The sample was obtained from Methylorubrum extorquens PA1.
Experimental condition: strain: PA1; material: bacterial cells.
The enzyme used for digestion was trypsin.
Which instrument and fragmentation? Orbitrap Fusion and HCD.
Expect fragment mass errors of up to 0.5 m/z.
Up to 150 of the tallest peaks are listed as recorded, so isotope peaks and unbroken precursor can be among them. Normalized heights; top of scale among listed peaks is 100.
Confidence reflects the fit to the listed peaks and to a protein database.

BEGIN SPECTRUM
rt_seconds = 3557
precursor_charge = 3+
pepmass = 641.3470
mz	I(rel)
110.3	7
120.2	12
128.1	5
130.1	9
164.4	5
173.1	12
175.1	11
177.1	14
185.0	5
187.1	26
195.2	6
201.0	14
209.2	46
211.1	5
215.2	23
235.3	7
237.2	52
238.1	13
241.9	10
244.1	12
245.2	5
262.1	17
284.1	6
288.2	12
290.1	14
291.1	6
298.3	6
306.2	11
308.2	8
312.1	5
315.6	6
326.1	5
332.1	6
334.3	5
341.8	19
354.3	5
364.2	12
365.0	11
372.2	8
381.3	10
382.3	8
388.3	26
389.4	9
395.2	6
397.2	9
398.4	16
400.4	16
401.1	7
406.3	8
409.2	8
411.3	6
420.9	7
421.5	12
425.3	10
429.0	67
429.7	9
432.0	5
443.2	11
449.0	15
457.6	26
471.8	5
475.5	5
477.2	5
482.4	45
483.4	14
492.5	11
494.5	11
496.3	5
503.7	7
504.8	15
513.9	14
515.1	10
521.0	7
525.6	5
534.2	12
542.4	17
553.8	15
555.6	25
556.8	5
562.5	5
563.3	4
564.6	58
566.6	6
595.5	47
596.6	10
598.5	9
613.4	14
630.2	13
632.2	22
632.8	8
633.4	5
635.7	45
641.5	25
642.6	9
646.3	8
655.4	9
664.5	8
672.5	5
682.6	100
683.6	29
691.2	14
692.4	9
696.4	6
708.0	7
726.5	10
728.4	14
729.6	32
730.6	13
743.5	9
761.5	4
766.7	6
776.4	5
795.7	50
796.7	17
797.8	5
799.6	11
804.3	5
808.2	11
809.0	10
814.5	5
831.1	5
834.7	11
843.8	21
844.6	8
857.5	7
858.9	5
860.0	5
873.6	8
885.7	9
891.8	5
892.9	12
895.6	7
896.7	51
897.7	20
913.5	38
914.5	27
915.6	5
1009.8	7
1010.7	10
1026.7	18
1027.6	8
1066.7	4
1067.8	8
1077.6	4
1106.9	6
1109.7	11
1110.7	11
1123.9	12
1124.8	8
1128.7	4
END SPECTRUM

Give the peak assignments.
288.2 (y2), 425.3 (y3), 482.4 (y4), 241.9 (y4++), 595.5 (y5), 682.6 (y6), 795.7 (y7), 896.7 (y8), 1009.8 (y9), 534.2 (y10++), 1123.9 (y11), 562.5 (y11++), 691.2 (y14++), 726.5 (y15++), 808.2 (y16++), 843.8 (y17++), 237.2 (b2), 542.4 (b5), 613.4 (b6), 400.4 (b8++), 429.0 (b9++), 913.5 (b10), 457.6 (b10++), 1026.7 (b11), 513.9 (b11++), 564.6 (b12++), 1109.7 (b12-H2O), 555.6 (b12-H2O++), 209.2 (a2), 664.5 (b14++ or y6-H2O), 635.7 (p-H2O+++), 483.4 (y4 isotope), 596.6 (y5 isotope), 683.6 (y6 isotope), 796.7 (y7 isotope), 897.7 (y8 isotope), 914.5 (b10 isotope), 1027.6 (b11 isotope), 1124.8 (y11 isotope)

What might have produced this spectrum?
* HVAYAADAGGLTISLGHLR | confident, 99%

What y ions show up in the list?
y2, y3, y4, y5, y6, y7, y8, y9, y10, y11, y14, y15, y16 and y17.